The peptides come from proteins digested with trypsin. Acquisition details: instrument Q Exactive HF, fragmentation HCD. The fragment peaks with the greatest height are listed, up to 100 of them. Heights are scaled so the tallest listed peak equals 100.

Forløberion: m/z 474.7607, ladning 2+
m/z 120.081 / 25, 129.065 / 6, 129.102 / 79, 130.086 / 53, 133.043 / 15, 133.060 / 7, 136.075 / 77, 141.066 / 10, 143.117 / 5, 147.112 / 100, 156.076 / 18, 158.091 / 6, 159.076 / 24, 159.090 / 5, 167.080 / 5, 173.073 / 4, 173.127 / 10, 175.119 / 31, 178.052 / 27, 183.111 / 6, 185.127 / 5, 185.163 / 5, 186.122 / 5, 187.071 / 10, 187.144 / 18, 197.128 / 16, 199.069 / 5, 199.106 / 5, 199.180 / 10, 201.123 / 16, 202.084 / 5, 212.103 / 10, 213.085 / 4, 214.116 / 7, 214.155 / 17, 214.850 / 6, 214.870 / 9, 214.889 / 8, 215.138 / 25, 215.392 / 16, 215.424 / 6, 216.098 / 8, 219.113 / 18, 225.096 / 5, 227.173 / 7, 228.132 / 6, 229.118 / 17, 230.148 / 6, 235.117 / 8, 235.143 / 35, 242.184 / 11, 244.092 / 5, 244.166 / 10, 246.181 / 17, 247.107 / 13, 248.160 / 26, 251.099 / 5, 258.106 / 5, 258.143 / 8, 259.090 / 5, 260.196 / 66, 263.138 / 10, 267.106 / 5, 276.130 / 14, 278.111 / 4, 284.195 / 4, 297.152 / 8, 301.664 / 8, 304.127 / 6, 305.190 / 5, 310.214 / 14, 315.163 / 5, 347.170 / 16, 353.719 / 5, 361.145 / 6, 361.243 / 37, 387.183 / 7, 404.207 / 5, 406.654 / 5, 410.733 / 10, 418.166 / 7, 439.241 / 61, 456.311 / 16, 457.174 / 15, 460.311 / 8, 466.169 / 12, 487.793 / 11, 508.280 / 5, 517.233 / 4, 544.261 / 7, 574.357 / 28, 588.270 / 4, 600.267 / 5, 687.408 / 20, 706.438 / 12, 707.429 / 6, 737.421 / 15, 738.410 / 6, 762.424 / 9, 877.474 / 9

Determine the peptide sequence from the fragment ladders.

A neutral mass of 947.507 Da follows from the precursor at m/z 474.7607 with charge 2+.

y ions read from the C-terminal end; the starting point is water plus a proton (19.018):
y1 147.112: +128.094 = K
y2 260.196: +113.084 = L/I
y3 361.243: +101.047 = T
y4 460.311: +99.068 = V
y5 574.357: +114.046 = N
y6 737.421: +163.064 = Y
y? 877.474: +140.053 = a stretch that the mass alone does not identify
Beyond the last y ion, up to the whole peptide (MH+): 71.04 = A

b ladder (N-terminus first), start = proton (1.007):
b? 129.065: +128.058 = a gap, perhaps Q, or A + G
b? 212.103: +83.038 = T(-18.01)
b? 588.270: +376.167 = a stretch that the mass alone does not identify
Gap between the last b ion and the whole peptide (MH+, less water): 342.23 = a stretch that the mass alone does not identify

Between the cleavages of b 129.065 and y 877.474, by the precursor mass: 57.02 = G

Assigned peptide AGT[-18.0106]YNVTLK, theoretical mass 947.508 Da. The masses do not tell L from I, so that choice is not read from the ladders.

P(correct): 90%
Annotation: 147.11 y1+, 129.10 y1-H2O+, 136.08 immonium Y, 260.20 y2+, 439.24 y8++, 130.09 y1-NH3+, 361.24 y3+, 574.36 y5+, 737.42 y6+, 242.18 y2-H2O+, 212.10 b3+, 410.73 y7++, 877.47 y8+, 460.31 y4+, 129.07 b2+, 304.13 internal GT[-18.0106]Y, 315.16 internal NVT, 588.27 b6+